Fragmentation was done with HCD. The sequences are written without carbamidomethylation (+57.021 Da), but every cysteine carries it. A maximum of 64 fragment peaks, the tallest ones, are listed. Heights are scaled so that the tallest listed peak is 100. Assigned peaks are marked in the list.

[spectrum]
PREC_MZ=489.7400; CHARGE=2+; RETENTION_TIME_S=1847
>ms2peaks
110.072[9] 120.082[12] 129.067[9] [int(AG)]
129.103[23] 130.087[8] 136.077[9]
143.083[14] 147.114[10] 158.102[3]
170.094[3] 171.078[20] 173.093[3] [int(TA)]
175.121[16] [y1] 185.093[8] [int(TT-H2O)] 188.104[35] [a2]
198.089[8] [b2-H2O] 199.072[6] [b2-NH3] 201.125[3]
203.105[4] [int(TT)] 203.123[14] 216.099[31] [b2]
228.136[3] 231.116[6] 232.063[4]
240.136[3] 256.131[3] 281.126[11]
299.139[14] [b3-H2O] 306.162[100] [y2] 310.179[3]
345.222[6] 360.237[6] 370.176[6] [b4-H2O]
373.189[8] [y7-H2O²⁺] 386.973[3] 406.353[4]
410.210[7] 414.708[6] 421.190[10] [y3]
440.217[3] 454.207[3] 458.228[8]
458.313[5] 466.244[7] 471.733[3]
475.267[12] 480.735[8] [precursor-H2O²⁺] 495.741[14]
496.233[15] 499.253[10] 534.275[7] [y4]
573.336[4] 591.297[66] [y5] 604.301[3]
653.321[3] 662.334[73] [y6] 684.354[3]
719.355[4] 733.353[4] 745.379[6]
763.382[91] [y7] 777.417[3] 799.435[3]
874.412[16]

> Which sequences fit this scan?
NTTAGLDMR, probability 99%

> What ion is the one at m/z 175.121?
The identity of the m/z 175.121 peak is y1: the last residue (R), charge 1+.

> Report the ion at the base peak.
The peak at m/z 306.162 is the ion y2, which here means the last 2 residues (MR), charge 1+.

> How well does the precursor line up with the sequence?
Compared with the calculated m/z (489.7373), the error amounts to +5.5 ppm.